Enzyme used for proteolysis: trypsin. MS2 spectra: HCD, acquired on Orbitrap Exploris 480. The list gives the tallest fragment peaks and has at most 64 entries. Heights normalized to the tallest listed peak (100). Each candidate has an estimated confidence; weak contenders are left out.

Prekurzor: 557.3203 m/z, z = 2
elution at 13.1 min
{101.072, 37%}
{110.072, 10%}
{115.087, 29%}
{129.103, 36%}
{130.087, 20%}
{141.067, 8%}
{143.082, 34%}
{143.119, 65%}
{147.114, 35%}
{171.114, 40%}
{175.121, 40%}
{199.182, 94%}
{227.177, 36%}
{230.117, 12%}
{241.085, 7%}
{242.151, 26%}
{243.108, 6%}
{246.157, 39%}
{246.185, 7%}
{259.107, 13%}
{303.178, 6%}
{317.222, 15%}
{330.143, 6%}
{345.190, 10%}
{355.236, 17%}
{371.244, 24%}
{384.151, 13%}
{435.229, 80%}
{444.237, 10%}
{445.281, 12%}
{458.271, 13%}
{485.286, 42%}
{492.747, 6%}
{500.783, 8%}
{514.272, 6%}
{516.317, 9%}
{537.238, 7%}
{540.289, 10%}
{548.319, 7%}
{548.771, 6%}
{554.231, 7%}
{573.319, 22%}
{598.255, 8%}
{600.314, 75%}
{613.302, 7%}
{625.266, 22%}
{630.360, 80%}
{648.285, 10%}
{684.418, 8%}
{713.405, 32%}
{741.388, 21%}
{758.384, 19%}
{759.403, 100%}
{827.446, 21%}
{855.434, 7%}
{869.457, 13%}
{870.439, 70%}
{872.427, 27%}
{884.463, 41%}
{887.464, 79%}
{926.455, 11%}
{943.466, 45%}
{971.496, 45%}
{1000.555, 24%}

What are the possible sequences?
{"ILQEGGAQAVK": "very high"}

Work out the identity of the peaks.
101.072,imm(Q)
129.103,y1-H2O
130.087,y1-NH3
143.119,internal-AV-CO
147.114,y1
171.114,internal-AV
199.182,a2
227.177,b2
242.151,internal-LQ
246.185,y2
317.222,y3
355.236,b3
435.229,y9-H2O 2+
444.237,y9 2+
445.281,y4
500.783,y10 2+
516.317,y5
548.319,p-H2O 2+
630.360,y7
741.388,y8-H2O
759.403,y8
869.457,y9-H2O
870.439,y9-NH3
887.464,y9
1000.555,y10
Probable co-eluting peptide: AASGNIDNPVR (2+, m/z 557.29): b2 143.082, y1 175.121, b3 230.117, y3 371.244, y4 485.286, y5 600.314, y7 827.446, y8 884.463, y9 971.496